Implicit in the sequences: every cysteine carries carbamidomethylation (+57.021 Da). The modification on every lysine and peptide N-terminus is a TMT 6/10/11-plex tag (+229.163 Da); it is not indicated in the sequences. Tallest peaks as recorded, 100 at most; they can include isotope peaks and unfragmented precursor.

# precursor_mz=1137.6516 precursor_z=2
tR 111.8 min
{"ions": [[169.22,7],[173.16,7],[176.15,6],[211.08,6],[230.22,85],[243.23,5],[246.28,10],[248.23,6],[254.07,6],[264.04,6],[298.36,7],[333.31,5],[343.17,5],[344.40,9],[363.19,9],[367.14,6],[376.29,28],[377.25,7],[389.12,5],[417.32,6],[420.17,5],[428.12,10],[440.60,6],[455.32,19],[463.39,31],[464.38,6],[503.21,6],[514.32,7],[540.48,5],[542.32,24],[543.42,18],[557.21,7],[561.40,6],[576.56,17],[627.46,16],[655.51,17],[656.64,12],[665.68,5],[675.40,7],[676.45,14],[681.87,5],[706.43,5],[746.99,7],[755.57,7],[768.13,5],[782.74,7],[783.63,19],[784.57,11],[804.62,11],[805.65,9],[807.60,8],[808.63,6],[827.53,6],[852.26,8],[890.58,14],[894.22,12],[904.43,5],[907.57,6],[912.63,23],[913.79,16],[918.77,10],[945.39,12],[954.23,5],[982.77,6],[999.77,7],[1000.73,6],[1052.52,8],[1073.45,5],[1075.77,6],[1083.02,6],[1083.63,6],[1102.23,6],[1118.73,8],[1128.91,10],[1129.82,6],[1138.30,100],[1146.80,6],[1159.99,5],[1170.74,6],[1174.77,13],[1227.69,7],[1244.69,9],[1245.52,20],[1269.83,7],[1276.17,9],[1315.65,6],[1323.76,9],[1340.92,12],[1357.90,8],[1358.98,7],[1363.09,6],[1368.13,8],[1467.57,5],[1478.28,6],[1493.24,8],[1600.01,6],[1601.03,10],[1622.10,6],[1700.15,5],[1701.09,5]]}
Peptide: PQSIQESTGSIIEVLSK, 99%
PTMs: only the fixed ones | Molecular formula: C94[13C]8H174N22[15N]2O33 | Share of listed intensity explained: 31% | Cleavages seen: 13 of 16 | Organism: Homo sapiens
Interpreted peaks:
376.29 y1
463.39 y2
576.56 y3
675.40 y4
804.62 y5
1174.77 y9
455.32 b2
542.32 b3
655.51 b4
783.63 b5
912.63 b6
1244.69 b10
1357.90 b11
1600.01 b13
1083.63 b8-NH3
1227.69 b10-NH3
514.32 a3
627.46 a4
755.57 a5
1128.91 prec-H2O 2+
377.25 y1 isotope
464.38 y2 isotope
784.57 b5 isotope
913.79 b6 isotope
1358.98 b11 isotope

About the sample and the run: In terms of species, the sample is from Homo sapiens. Cleavage enzyme: trypsin. MS instrument: Orbitrap Fusion | fragmentation: HCD. Fragment tolerance: 0.5 m/z.